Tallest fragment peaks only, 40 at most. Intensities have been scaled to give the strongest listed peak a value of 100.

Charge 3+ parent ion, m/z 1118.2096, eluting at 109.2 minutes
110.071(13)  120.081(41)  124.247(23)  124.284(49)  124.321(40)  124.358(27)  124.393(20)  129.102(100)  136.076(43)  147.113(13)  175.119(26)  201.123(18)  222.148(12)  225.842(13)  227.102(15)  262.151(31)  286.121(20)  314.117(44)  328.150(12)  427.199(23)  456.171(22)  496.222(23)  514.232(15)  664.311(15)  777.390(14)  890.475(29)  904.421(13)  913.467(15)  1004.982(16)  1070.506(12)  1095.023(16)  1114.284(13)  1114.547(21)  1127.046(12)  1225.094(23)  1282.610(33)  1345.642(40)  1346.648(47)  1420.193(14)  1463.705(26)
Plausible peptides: {"C[Pyro-carbamidomethyl]AVLSFKDFLSC[Carbamidomethyl]RPTEIPENDILLC[Carbamidomethyl]ESR": "40%"}
Measured neutral mass: 3351.607 Da
Ion assignments: 120.081 is imm(F); 175.119 is y1; 201.123 is int(LS); 227.102 is int(PE); 262.151 is y2; 286.121 is a3; 314.117 is b3; 328.150 is int(PTE); 427.199 is b4; 456.171 is int(PEND); 496.222 is b5-H2O; 514.232 is b5; 664.311 is y5; 777.390 is y6; 890.475 is y7; 904.421 is b8; 1095.023 is y18²⁺; 1225.094 is y20²⁺; 1282.610 is y21²⁺; 1345.642 is y11; 1346.648 is y22²⁺; 1420.193 is y23²⁺; 1463.705 is y24²⁺

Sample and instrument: The sample was sourced from Homo sapiens. PBAF (expressed in Expi293F cells) mixed 1:1 with acetylated nucleosome plus ADP-BeF3, cross-linked with DSS, acetone precipitated, reduced, alkylated, trypsin digested, C18 desalted; EASY-nLC, Q Exactive DDA, pLink2 analysis. Cleavage enzyme: trypsin. Instrument: Q Exactive (fragmentation by HCD).